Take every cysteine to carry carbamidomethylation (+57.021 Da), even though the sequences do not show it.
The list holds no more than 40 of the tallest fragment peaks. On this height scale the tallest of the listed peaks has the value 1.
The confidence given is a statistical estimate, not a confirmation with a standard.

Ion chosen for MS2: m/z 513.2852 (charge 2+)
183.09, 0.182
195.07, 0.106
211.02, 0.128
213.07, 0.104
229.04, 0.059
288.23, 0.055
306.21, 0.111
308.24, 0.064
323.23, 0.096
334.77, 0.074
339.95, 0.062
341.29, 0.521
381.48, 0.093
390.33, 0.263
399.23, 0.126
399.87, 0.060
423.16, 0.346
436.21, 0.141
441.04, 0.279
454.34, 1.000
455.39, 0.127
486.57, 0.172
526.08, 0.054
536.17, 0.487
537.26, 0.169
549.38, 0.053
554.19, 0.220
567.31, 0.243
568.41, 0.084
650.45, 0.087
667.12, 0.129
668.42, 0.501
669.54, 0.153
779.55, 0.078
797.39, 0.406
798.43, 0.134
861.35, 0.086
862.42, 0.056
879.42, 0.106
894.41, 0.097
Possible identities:
  EVETILGHK, 99%
Modifications: none
Molecular formula: C45H76N12O15
Error: +0.5 ppm
Share of listed intensity explained: 62%
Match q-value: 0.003
Protein: Ribonuclease R (rnr, O32231)
Protein positions: 197-205
Species: Bacillus subtilis
Measured neutral mass: 1024.556 Da
Residues whose order the peaks leave open: E1-V2, G7-H8
Peak annotations:
b2-18 211.02
b2 229.04
y3-18 323.23
y6^2 334.77
y3 341.29
y7-18^2 390.33
y7^2 399.23
y4 454.34
y4 iso1 455.39
y5-18 549.38
b5-18 554.19
y5 567.31
y5 iso1 568.41
y6-18 650.45
y6 668.42
y6 iso1 669.54
y7-18 779.55
y7 797.39
y7 iso1 798.43
b8-18 861.35
b8 879.42

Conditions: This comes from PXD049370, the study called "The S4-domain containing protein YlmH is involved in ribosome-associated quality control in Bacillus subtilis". Source organism: Bacillus subtilis subsp. subtilis str. 168. The peptides come from proteins digested with trypsin. Measured on Q Exactive Plus. Low-resolution MS/MS; allow 0.5 m/z on fragment masses.